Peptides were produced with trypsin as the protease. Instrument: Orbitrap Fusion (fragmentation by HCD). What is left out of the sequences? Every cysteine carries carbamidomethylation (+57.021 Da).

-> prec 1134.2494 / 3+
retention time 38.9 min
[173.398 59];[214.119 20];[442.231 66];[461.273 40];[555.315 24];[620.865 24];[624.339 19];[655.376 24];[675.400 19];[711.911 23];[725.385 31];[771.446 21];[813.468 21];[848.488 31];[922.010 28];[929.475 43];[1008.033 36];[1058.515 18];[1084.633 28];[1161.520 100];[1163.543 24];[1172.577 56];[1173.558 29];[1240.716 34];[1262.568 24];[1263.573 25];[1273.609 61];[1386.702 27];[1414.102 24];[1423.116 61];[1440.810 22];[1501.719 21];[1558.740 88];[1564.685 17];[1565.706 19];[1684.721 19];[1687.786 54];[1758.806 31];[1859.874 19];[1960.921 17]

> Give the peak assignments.
214.12 (NV internal), 461.27 (y4), 620.87 (b13++), 624.34 (y5), 655.38 (b14-H2O++), 675.40 (b7), 711.91 (b15-H2O++), 725.39 (y6), 771.45 (b16++), 848.49 (b18-H2O++), 922.01 (b19++), 929.48 (y8), 1008.03 (b21++), 1058.52 (y9), 1084.63 (b11), 1240.72 (b13), 1273.61 (y11), 1386.70 (y12), 1501.72 (y13), 1558.74 (y14), 1687.79 (y15), 1758.81 (y16), 1859.87 (y17), 1960.92 (y18)

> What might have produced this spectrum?
GPAPRPVPNVVGVSLTTAEGDLTNQ(deam)GFTYSVQK
Match confidence: 0.95